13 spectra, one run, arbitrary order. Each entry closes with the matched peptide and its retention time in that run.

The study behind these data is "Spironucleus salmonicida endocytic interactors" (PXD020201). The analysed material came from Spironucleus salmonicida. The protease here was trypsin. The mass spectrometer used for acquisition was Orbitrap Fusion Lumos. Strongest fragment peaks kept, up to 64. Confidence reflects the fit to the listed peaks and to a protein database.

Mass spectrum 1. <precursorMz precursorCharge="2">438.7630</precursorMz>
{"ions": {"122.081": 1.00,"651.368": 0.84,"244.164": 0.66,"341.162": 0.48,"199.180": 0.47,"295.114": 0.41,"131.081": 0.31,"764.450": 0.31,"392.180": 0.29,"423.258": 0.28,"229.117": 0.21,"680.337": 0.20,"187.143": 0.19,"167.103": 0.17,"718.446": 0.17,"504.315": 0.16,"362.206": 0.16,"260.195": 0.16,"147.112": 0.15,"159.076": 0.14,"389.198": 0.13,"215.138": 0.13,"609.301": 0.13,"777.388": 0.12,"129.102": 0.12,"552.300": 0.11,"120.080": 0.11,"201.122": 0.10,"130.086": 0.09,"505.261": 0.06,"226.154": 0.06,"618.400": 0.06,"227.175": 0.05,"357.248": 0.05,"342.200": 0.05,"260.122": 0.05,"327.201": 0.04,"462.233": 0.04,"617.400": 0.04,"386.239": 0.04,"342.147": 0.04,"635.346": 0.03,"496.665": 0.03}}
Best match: SATLFIPK (99%)
Fragment ions: 120.080 = imm. F, 129.102 = y1-H2O, 130.086 = y1-NH3, 131.081 = a2, 147.112 = y1, 159.076 = b2, 226.154 = y2-H2O, 244.164 = y2, 260.122 = b3, 357.248 = y3, 362.206 = internal TLF, 386.239 = y7-H2O(2+), 504.315 = y4, 617.400 = y5, 718.446 = y6
Eluted at 26.1 min

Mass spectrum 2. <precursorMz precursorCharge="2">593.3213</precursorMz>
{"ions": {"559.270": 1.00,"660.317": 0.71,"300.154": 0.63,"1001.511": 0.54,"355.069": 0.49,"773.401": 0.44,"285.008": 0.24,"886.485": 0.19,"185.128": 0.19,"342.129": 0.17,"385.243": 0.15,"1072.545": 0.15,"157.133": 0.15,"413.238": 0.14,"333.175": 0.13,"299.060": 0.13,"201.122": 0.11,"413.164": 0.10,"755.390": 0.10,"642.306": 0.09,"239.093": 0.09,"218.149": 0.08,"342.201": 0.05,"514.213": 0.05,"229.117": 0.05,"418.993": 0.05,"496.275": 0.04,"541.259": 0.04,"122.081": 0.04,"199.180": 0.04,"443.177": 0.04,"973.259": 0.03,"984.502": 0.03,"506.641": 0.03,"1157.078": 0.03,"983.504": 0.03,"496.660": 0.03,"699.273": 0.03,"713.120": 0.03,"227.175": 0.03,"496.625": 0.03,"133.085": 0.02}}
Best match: LADLLTPEDAK (99%)
Fragment ions: 157.133 = a2, 185.128 = b2, 199.180 = internal LL-CO, 201.122 = y2-NH3, 218.149 = y2, 227.175 = internal LL, 229.117 = internal DL, 300.154 = b3, 333.175 = y3, 342.129 = internal PED, 342.201 = internal DLL, 385.243 = a4, 413.164 = internal PEDA, 413.238 = b4, 443.177 = internal TPED, 541.259 = y5-H2O, 559.270 = y5, 642.306 = y6-H2O, 660.317 = y6, 755.390 = y7-H2O, 773.401 = y7, 886.485 = y8, 983.504 = y9-H2O, 984.502 = y9-H2O iso1, 1001.511 = y9, 1072.545 = y10
Eluted at 25.6 min

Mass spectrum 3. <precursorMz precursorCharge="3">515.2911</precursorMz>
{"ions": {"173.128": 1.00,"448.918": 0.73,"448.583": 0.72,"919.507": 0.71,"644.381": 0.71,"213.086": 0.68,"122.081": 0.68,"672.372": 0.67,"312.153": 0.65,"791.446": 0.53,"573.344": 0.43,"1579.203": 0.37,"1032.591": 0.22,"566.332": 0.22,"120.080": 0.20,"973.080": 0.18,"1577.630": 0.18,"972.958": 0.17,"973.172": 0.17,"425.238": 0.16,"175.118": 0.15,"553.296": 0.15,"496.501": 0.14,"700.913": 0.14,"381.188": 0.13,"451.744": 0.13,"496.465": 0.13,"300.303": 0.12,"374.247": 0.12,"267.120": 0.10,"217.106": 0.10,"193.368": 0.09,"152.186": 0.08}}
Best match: SLPDVLQFAAQAKR (99%)
Fragment ions: 120.080 = imm. F, 173.128 = a2, 175.118 = y1, 213.086 = internal PD, 312.153 = internal PDV, 374.247 = y3, 425.238 = internal LPDV, 448.583 = y12(3+), 448.918 = y12(3+) iso1, 451.744 = y8-NH3(2+), 553.296 = internal PDVLQ, 566.332 = y10(2+), 573.344 = y5, 644.381 = y6, 672.372 = y12(2+), 791.446 = y7, 919.507 = y8, 1032.591 = y9
Eluted at 30.2 min

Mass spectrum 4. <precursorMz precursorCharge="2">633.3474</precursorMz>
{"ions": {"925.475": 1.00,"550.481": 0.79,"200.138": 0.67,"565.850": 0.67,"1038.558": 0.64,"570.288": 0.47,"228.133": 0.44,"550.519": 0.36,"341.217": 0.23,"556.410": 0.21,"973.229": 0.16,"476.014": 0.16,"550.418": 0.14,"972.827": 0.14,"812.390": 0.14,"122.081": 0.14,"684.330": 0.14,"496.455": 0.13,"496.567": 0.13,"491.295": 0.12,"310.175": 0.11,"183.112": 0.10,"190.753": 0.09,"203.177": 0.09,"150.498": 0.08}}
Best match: NLIIQNPYYK (99%)
Fragment ions: 200.138 = a2, 228.133 = b2, 310.175 = y2, 341.217 = b3, 570.288 = y4, 684.330 = y5, 812.390 = y6, 925.475 = y7, 1038.558 = y8
Eluted at 26.9 min

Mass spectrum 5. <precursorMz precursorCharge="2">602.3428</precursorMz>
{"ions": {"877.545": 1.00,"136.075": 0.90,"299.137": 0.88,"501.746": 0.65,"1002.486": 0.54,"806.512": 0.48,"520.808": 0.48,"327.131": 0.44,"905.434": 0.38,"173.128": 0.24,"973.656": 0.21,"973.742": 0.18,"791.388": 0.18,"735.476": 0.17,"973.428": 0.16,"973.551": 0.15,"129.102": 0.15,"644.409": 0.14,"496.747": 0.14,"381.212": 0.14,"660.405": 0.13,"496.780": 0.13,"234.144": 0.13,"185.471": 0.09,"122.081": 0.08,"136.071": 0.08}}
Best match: YYAAKLLFSK (99%)
Fragment ions: 129.102 = y1-H2O, 136.075 = imm. Y, 234.144 = y2, 299.137 = a2, 327.131 = b2, 381.212 = y3, 520.808 = y9(2+), 735.476 = y6, 806.512 = y7, 877.545 = y8
Eluted at 27.1 min

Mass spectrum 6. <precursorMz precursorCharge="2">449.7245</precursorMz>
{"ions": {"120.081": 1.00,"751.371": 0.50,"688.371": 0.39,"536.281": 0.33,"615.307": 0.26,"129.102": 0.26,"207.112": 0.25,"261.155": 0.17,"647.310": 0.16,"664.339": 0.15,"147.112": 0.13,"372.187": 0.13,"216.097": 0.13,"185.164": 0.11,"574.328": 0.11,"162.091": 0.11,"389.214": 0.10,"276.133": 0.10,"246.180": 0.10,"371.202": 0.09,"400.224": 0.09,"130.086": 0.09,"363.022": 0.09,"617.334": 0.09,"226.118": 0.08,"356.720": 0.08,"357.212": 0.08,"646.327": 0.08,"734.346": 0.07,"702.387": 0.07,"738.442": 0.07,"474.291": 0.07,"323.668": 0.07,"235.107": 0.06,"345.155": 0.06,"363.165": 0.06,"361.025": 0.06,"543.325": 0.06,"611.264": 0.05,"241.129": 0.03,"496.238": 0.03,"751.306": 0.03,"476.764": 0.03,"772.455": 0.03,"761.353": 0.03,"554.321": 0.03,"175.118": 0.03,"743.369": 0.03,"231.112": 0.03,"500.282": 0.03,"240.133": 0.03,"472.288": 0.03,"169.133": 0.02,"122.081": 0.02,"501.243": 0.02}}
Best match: FSQFQNK (99%)
Fragment ions: 120.081 = imm. F, 129.102 = y1-H2O, 130.086 = y1-NH3, 147.112 = y1, 207.112 = a2, 216.097 = internal SQ, 235.107 = b2, 261.155 = y2, 276.133 = internal QF, 345.155 = b3-H2O, 363.165 = b3, 371.202 = y3-H2O, 372.187 = y3-NH3, 389.214 = y3, 536.281 = y4, 647.310 = y5-NH3, 664.339 = y5, 734.346 = y6-NH3, 751.371 = y6
Eluted at 16.5 min

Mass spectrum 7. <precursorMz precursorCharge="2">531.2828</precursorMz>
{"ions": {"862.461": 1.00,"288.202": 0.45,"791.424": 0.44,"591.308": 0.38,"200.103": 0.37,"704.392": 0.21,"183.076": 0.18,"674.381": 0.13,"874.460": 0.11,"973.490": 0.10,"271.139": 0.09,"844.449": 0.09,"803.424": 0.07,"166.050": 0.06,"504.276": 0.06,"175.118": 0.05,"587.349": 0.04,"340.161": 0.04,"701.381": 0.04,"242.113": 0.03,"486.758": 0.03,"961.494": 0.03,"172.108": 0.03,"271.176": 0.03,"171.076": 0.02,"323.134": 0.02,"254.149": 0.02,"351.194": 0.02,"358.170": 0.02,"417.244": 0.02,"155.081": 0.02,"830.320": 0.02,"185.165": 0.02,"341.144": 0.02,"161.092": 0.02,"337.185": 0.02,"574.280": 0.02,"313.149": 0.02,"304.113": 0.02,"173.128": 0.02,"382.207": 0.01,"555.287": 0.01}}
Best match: AQASISTDLR (99%)
Fragment ions: 172.108 = a2, 175.118 = y1, 183.076 = b2-NH3, 200.103 = b2, 271.139 = b3, 271.176 = y2-NH3, 288.202 = y2, 304.113 = internal STD, 340.161 = b4-H2O, 341.144 = b4-NH3, 358.170 = b4, 486.758 = y9-H2O(2+), 504.276 = y4, 574.280 = y5-NH3, 591.308 = y5, 704.392 = y6, 791.424 = y7, 844.449 = y8-H2O, 862.461 = y8, 973.490 = y9-NH3
Likely co-fragmented peptide: TSAESGILER, charge 2, m/z 531.77; its peaks: 417.244 = y3, 587.349 = y5, 674.381 = y6, 803.424 = y7, 874.460 = y8, 961.494 = y9
Eluted at 19.5 min

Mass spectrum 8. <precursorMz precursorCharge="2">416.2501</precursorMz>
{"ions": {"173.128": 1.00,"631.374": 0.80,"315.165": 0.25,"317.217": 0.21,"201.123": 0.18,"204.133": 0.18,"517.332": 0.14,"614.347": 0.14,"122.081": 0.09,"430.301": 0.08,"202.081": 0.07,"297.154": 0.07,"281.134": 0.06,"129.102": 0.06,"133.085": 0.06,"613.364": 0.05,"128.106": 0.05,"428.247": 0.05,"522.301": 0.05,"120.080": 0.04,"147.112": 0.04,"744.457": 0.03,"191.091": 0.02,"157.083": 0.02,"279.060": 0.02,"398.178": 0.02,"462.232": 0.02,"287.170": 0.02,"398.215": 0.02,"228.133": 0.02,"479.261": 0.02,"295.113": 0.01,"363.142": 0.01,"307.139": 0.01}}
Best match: SLNSLLGK (99%)
Fragment ions: 129.102 = y1-H2O, 147.112 = y1, 173.128 = a2, 201.123 = b2, 202.081 = internal NS, 204.133 = y2, 228.133 = internal LN, 287.170 = a3, 297.154 = b3-H2O, 315.165 = b3, 317.217 = y3, 428.247 = internal LNSL, 430.301 = y4, 517.332 = y5, 613.364 = y6-H2O, 614.347 = y6-NH3, 631.374 = y6, 744.457 = y7
Eluted at 24.6 min

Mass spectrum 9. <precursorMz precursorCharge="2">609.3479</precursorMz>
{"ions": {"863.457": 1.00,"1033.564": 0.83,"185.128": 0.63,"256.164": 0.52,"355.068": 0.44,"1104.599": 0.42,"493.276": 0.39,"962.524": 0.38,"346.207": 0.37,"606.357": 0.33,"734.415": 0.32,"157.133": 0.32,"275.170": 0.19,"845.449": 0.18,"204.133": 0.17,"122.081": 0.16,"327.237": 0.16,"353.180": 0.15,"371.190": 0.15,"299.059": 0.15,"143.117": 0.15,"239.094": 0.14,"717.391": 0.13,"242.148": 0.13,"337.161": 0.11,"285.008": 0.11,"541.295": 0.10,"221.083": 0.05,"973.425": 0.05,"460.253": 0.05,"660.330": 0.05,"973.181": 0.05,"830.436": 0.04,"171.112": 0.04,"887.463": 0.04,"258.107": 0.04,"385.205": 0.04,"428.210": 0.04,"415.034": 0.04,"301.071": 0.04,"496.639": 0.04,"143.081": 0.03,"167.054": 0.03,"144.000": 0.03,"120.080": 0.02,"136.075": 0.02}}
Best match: IAAVEQLFAAGK (99%)
Fragment ions: 120.080 = imm. F, 143.081 = internal AA, 143.117 = internal AV-CO, 157.133 = a2, 171.112 = internal AV, 185.128 = b2, 204.133 = y2, 242.148 = internal QL, 256.164 = b3, 258.107 = internal EQ, 275.170 = y3, 346.207 = y4, 353.180 = internal EQL-H2O, 371.190 = internal EQL, 428.210 = internal AVEQ, 460.253 = internal QLFA, 493.276 = y5, 606.357 = y6, 717.391 = y7-NH3, 734.415 = y7, 845.449 = y8-H2O, 863.457 = y8, 962.524 = y9, 1033.564 = y10, 1104.599 = y11
Eluted at 29.7 min

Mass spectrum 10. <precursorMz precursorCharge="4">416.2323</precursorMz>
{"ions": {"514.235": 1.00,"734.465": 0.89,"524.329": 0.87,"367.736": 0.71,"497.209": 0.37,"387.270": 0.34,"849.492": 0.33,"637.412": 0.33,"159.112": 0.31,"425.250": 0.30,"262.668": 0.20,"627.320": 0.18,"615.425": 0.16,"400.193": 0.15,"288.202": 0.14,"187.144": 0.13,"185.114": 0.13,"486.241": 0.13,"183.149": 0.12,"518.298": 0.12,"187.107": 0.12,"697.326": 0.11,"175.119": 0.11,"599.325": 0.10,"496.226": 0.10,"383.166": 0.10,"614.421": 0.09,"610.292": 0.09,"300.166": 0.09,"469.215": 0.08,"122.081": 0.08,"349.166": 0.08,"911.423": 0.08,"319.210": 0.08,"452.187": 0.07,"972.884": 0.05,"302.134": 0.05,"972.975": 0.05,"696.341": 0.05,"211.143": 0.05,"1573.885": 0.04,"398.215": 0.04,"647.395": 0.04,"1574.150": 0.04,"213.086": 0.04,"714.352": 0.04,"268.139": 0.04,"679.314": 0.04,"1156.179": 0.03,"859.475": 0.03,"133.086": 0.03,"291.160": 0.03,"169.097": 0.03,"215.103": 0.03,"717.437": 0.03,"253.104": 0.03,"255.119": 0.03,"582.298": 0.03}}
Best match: QRDNLSVDPLHVLR (99%)
Fragment ions: 159.112 = internal SV-CO, 169.097 = internal SV-H2O, 175.119 = y1, 183.149 = internal PL-CO, 187.107 = internal SV, 211.143 = internal PL, 213.086 = internal DP, 215.103 = internal VD, 262.668 = y4(2+), 268.139 = b2-NH3, 288.202 = y2, 302.134 = internal SVD, 319.210 = y5(2+), 349.166 = b6-NH3(2+), 367.736 = y6(2+), 383.166 = b3-NH3, 387.270 = y3, 400.193 = b3, 425.250 = y7(2+), 486.241 = a4, 496.226 = b4-H2O, 497.209 = b4-NH3, 514.235 = b4, 518.298 = y9(2+), 524.329 = y4, 599.325 = a5, 610.292 = b5-NH3, 627.320 = b5, 637.412 = y5, 696.341 = b6-H2O, 697.326 = b6-NH3, 714.352 = b6, 717.437 = y6-NH3, 734.465 = y6, 849.492 = y7, 911.423 = b8-NH3
Eluted at 29.1 min

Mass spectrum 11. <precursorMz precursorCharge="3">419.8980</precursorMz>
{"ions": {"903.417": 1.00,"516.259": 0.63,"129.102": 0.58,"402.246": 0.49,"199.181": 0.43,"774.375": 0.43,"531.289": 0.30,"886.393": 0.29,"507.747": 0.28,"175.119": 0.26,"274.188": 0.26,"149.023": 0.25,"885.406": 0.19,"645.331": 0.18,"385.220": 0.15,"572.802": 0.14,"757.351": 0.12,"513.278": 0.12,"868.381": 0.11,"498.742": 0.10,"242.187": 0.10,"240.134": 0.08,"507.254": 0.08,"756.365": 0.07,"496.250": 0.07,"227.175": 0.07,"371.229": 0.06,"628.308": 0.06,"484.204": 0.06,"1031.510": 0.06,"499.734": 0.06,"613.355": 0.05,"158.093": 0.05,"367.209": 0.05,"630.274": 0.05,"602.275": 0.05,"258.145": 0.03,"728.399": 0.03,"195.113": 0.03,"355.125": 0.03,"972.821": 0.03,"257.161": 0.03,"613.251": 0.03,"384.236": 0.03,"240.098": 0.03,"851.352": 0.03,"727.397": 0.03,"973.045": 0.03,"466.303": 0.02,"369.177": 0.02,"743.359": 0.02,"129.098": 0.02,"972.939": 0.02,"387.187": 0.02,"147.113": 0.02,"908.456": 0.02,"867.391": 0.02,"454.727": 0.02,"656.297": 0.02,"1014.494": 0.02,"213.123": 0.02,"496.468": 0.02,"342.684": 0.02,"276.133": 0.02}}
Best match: LIKEENEQVR (99%)
Fragment ions: 158.093 = y1-NH3, 175.119 = y1, 199.181 = a2, 227.175 = b2, 240.134 = internal KE-H2O, 242.187 = internal IK, 257.161 = y2-NH3, 258.145 = internal KE, 274.188 = y2, 369.177 = internal KEE-H2O, 371.229 = internal IKE, 384.236 = y3-H2O, 385.220 = y3-NH3, 387.187 = internal KEE, 402.246 = y3, 466.303 = b4-H2O, 507.254 = y8-H2O(2+), 507.747 = y8-NH3(2+), 513.278 = y4-H2O, 516.259 = y8(2+), 531.289 = y4, 572.802 = y9(2+), 613.355 = b5, 628.308 = y5-NH3, 645.331 = y5, 727.397 = b6, 756.365 = y6-H2O, 757.351 = y6-NH3, 774.375 = y6, 885.406 = y7-H2O, 886.393 = y7-NH3, 903.417 = y7, 1014.494 = y8-NH3, 1031.510 = y8
Eluted at 14.8 min

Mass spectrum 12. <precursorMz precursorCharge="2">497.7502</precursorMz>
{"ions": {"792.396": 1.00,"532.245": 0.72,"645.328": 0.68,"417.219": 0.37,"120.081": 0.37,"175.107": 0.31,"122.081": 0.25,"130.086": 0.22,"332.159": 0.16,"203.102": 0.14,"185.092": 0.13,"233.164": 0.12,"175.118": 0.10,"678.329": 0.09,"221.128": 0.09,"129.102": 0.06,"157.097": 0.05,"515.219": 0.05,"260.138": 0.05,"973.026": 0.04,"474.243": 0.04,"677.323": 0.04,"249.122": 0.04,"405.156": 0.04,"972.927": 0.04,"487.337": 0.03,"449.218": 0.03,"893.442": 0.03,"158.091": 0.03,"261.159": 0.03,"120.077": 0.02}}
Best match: TTFIDQNR (99%)
Fragment ions: 120.081 = imm. F, 158.091 = y1-NH3, 175.107 = a2, 175.118 = y1, 185.092 = b2-H2O, 203.102 = b2, 221.128 = internal TF-CO, 233.164 = internal FI-CO, 249.122 = internal TF, 261.159 = internal FI, 332.159 = b3-H2O, 417.219 = y3, 515.219 = y4-NH3, 532.245 = y4, 645.328 = y5, 792.396 = y6, 893.442 = y7
Eluted at 18.7 min

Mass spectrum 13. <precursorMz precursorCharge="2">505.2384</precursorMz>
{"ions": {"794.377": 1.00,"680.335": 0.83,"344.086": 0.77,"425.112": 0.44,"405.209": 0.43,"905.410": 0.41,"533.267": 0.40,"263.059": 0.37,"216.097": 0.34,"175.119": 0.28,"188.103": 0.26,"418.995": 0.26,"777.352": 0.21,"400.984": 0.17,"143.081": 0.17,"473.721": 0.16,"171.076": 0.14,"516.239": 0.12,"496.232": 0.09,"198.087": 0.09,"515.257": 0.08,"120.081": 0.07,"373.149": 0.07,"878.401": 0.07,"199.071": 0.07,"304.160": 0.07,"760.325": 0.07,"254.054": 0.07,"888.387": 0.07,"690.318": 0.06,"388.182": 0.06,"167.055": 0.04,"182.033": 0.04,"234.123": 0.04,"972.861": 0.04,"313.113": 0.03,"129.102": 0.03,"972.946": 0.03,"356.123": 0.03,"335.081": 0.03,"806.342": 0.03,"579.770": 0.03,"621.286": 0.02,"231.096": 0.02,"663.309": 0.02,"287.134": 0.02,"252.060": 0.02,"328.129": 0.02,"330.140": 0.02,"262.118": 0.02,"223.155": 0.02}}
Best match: NTNFQTER (99%)
Fragment ions: 120.081 = imm. F, 175.119 = y1, 188.103 = a2, 198.087 = b2-H2O, 199.071 = b2-NH3, 216.097 = b2, 231.096 = internal TE, 234.123 = internal NF-CO, 262.118 = internal NF, 287.134 = y2-NH3, 304.160 = y2, 313.113 = b3-NH3, 330.140 = b3, 388.182 = y3-NH3, 405.209 = y3, 496.232 = precursor-H2O(2+), 515.257 = y4-H2O, 516.239 = y4-NH3, 533.267 = y4, 663.309 = y5-NH3, 680.335 = y5, 777.352 = y6-NH3, 794.377 = y6, 878.401 = y7-NH3
Eluted at 14.7 min